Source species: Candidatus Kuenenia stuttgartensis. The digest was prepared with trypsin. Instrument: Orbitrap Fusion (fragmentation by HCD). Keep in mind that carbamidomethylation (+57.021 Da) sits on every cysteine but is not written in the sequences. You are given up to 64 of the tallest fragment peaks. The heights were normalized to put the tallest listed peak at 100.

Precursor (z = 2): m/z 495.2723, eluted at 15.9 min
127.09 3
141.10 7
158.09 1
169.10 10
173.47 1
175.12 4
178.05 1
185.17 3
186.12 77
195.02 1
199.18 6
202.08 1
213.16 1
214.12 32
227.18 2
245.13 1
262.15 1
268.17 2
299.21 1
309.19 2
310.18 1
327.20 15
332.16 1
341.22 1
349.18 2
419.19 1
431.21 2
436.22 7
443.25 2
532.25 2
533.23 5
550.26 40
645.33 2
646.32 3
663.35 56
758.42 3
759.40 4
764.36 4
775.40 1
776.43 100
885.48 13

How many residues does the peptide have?
Length: 9 residues.

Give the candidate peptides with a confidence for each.
NVLINSSSR
ID confidence: almost certain

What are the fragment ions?
ion	m/z
y(1)-NH3	158.09
y(1)	175.12
internal VL-CO	185.17
a(2)	186.12
internal LI-CO	199.18
internal NS	202.08
internal VL	213.16
b(2)	214.12
internal LI	227.18
y(2)-NH3	245.13
y(2)	262.15
a(3)	299.21
b(3)-H2O	309.19
b(3)-NH3	310.18
b(3)	327.20
y(3)-NH3	332.16
internal LIN	341.22
y(3)	349.18
y(4)-NH3	419.19
y(4)	436.22
y(5)-H2O	532.25
y(5)-NH3	533.23
y(5)	550.26
y(6)-H2O	645.33
y(6)-NH3	646.32
y(6)	663.35
y(7)-H2O	758.42
y(7)-NH3	759.40
y(7)	776.43

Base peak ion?
m/z 776.43 is y(7): the last 7 residues (LINSSSR), charge 1+.